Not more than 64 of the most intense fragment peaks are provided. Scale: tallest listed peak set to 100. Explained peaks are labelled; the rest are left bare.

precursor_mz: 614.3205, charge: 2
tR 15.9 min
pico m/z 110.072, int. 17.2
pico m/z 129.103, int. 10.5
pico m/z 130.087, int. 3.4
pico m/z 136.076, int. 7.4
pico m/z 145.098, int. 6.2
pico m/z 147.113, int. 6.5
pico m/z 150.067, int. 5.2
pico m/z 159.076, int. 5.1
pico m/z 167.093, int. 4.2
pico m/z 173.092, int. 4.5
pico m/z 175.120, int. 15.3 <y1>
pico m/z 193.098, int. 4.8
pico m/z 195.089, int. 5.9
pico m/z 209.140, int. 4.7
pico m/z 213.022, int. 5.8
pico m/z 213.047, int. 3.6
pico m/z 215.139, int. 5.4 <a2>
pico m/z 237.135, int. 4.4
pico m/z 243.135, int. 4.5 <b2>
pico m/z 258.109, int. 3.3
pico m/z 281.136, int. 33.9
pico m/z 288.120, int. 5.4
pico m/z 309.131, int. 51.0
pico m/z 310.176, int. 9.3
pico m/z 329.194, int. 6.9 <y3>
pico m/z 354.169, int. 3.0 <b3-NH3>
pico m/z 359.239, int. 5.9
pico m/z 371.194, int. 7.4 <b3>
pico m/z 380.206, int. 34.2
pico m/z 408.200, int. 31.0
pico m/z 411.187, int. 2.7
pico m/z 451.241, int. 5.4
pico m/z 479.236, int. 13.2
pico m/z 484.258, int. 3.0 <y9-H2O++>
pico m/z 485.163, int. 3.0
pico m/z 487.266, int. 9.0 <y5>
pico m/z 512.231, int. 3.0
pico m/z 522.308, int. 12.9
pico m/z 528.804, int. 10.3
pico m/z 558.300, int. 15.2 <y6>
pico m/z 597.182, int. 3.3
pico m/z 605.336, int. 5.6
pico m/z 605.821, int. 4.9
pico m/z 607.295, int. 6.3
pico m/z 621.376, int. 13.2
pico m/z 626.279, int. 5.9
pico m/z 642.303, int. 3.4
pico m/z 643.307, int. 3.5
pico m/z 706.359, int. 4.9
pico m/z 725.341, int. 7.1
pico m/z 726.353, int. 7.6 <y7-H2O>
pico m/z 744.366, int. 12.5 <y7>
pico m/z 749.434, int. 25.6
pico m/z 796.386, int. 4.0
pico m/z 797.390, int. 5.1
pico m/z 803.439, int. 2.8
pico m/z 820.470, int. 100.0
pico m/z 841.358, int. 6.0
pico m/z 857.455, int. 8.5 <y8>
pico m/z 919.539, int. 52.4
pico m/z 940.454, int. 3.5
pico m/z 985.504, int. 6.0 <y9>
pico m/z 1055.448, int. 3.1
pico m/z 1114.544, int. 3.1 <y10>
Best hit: IEQLE[+57.0215]AGTPGR, good
Modifications: carbamidomethylation on E5
Molecular formula: C51H86N16O19
Matched intensity: 16%
Cleavages seen: 8 of 10
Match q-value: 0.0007
Protein: thioredoxin-disulfide reductase (NADPH) (txnrd3, A0A8M1PCD1)
Species: Danio rerio
Order not shown by the fragments: G7-T8, P9-G10

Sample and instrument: Origin (species): Danio rerio. Conditions of this sample: material: gastrointestinal tract. The peptides come from proteins digested with trypsin. The spectra come from Q Exactive HF, and fragmentation was by HCD.